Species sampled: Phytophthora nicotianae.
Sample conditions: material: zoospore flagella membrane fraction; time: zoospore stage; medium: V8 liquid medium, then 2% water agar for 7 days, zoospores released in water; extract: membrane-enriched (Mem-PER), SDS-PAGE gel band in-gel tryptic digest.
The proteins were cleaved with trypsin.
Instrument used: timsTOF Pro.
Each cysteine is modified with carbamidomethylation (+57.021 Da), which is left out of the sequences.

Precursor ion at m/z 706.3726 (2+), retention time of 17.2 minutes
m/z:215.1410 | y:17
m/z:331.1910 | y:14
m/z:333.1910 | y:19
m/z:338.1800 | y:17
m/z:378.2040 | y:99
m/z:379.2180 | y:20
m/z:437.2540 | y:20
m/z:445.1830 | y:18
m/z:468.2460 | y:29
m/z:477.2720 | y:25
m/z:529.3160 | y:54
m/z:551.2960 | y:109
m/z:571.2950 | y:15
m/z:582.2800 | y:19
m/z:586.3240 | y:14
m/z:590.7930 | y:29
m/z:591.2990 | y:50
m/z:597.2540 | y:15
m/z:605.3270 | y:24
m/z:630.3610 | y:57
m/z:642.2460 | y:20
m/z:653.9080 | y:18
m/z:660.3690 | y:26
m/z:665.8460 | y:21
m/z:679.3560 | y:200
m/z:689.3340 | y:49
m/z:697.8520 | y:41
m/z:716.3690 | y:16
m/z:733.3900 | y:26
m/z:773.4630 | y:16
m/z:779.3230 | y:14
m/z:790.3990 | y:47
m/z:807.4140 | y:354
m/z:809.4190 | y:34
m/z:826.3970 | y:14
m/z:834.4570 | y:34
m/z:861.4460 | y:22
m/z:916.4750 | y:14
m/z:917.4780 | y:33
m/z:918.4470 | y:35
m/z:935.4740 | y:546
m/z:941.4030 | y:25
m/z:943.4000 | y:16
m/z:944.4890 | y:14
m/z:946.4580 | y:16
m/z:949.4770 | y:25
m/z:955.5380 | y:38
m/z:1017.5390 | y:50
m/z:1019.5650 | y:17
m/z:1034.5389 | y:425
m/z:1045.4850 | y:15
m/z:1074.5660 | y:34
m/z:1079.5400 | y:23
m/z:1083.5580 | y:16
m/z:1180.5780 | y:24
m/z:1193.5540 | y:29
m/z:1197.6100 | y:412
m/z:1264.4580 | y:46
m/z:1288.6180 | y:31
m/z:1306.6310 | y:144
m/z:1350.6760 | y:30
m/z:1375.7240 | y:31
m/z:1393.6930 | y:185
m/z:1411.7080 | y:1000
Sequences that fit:
#1 TLYVQQQNVYR 99%
Modified residues: none
Chemical formula: C63H98N18O19
Cleavages seen: 8 of 10
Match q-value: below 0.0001
Neutral mass: 1410.731 Da
Order not fixed by the main ion series: T1-L2, Y10-R11
Fragment annotation:
m/z:215.1410 | y:17 | annotation:b2
m/z:331.1910 | y:14 | annotation:?
m/z:333.1910 | y:19 | annotation:?
m/z:338.1800 | y:17 | annotation:y2
m/z:378.2040 | y:99 | annotation:b3
m/z:379.2180 | y:20 | annotation:?
m/z:437.2540 | y:20 | annotation:y3
m/z:445.1830 | y:18 | annotation:?
m/z:468.2460 | y:29 | annotation:y7²⁺
m/z:477.2720 | y:25 | annotation:b4
m/z:529.3160 | y:54 | annotation:?
m/z:551.2960 | y:109 | annotation:y4
m/z:571.2950 | y:15 | annotation:?
m/z:582.2800 | y:19 | annotation:?
m/z:586.3240 | y:14 | annotation:?
m/z:590.7930 | y:29 | annotation:y9-NH3²⁺
m/z:591.2990 | y:50 | annotation:?
m/z:597.2540 | y:15 | annotation:?
m/z:605.3270 | y:24 | annotation:b5
m/z:630.3610 | y:57 | annotation:?
m/z:642.2460 | y:20 | annotation:?
m/z:653.9080 | y:18 | annotation:?
m/z:660.3690 | y:26 | annotation:?
m/z:665.8460 | y:21 | annotation:?
m/z:679.3560 | y:200 | annotation:y5
m/z:689.3340 | y:49 | annotation:?
m/z:697.8520 | y:41 | annotation:parent-NH3²⁺
m/z:716.3690 | y:16 | annotation:b6-NH3
m/z:733.3900 | y:26 | annotation:b6
m/z:773.4630 | y:16 | annotation:?
m/z:779.3230 | y:14 | annotation:?
m/z:790.3990 | y:47 | annotation:y6-NH3
m/z:807.4140 | y:354 | annotation:y6
m/z:809.4190 | y:34 | annotation:?
m/z:826.3970 | y:14 | annotation:?
m/z:834.4570 | y:34 | annotation:?
m/z:861.4460 | y:22 | annotation:b7
m/z:916.4750 | y:14 | annotation:?
m/z:917.4780 | y:33 | annotation:?
m/z:918.4470 | y:35 | annotation:y7-NH3
m/z:935.4740 | y:546 | annotation:y7
m/z:941.4030 | y:25 | annotation:?
m/z:943.4000 | y:16 | annotation:?
m/z:944.4890 | y:14 | annotation:?
m/z:946.4580 | y:16 | annotation:?
m/z:949.4770 | y:25 | annotation:?
m/z:955.5380 | y:38 | annotation:?
m/z:1017.5390 | y:50 | annotation:?
m/z:1019.5650 | y:17 | annotation:?
m/z:1034.5389 | y:425 | annotation:y8
m/z:1045.4850 | y:15 | annotation:?
m/z:1074.5660 | y:34 | annotation:b9
m/z:1079.5400 | y:23 | annotation:?
m/z:1083.5580 | y:16 | annotation:?
m/z:1180.5780 | y:24 | annotation:y9-NH3
m/z:1193.5540 | y:29 | annotation:?
m/z:1197.6100 | y:412 | annotation:y9
m/z:1264.4580 | y:46 | annotation:?
m/z:1288.6180 | y:31 | annotation:?
m/z:1306.6310 | y:144 | annotation:?
m/z:1350.6760 | y:30 | annotation:?
m/z:1375.7240 | y:31 | annotation:?
m/z:1393.6930 | y:185 | annotation:?
m/z:1411.7080 | y:1000 | annotation:?